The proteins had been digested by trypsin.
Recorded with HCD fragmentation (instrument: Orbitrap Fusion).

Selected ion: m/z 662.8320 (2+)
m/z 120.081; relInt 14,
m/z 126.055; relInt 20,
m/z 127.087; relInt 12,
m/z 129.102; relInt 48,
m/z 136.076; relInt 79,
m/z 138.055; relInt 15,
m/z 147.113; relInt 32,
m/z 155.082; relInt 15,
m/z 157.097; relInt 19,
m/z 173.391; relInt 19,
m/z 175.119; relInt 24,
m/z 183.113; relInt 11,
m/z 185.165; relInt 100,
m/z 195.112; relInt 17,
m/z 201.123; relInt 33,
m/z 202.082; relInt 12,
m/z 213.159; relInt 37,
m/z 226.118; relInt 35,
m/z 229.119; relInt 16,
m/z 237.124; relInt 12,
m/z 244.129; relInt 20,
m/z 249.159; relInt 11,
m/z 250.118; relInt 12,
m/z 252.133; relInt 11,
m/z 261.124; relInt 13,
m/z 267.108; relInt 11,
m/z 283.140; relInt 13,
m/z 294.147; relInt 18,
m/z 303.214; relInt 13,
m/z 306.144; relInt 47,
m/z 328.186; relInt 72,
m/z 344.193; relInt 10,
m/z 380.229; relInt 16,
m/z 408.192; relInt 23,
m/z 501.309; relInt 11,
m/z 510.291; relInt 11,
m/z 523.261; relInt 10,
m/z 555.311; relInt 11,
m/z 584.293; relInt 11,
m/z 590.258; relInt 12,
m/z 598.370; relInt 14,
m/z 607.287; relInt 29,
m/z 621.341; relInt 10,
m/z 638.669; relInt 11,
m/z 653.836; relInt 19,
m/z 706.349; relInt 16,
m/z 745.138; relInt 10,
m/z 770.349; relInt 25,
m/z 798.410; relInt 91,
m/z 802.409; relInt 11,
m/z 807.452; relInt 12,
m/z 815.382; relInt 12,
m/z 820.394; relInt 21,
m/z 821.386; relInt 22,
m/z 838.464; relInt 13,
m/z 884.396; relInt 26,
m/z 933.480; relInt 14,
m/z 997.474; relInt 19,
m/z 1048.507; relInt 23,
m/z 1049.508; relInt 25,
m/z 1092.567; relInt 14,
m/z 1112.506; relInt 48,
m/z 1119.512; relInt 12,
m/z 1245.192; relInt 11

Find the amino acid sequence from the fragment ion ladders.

The 2+ precursor ion, m/z 662.8320, has neutral mass 1323.649 Da.

For the y series, read from the C-terminus and start from water plus a proton (19.018):
y1 147.113: +128.095 = K
y2 294.147: +147.034 = M(+15.99)
y3 408.192: +114.045 = N
y5 607.287: +199.095 = tentatively A + Q, order unknown
y6 770.349: +163.062 = Y
y7 884.396: +114.047 = N
y8 997.474: +113.078 = L/I
y9 1112.506: +115.032 = D
Difference between MH+ and the last y ion: 212.15 = tentatively L/I + V, order unknown

Stepping through the b ions from the N-terminus, beginning from a proton (1.007):
b2 213.159: +212.152 = tentatively L/I + V, order unknown
b3 328.186: +115.027 = D
b5 555.311: +227.125 = tentatively A + R, or L/I + N, or Q + V, order unknown

These singly charged ions give only part of the sequence: <212.152>DLNY<199.095>NM[Oxidation]K. L is written for L/I.

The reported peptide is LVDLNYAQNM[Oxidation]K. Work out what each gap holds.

LV accounts for the 212.152 gap (calc. 212.152).
AQ accounts for the 199.095 gap (calc. 199.096).
Peptide mass: 1323.649 Da (calculated).

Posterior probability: 0.99
Peak assignments:
ion	m/z
a2	185.165
imm(Y)	136.076
b3	328.186
y1-H2O	129.102
y9	1112.506
b2	213.159
y1	147.113
y5	607.287
y7	884.396
y9-CH4SO M+1	1049.508
y6	770.349
y3	408.192
y9-CH4SO	1048.507
y7-CH4SO	820.394
y8	997.474
y2	294.147
y6-CH4SO	706.349
y8-CH4SO	933.480
y5-NH3	590.258
b5	555.311
y3-CH4SO	344.193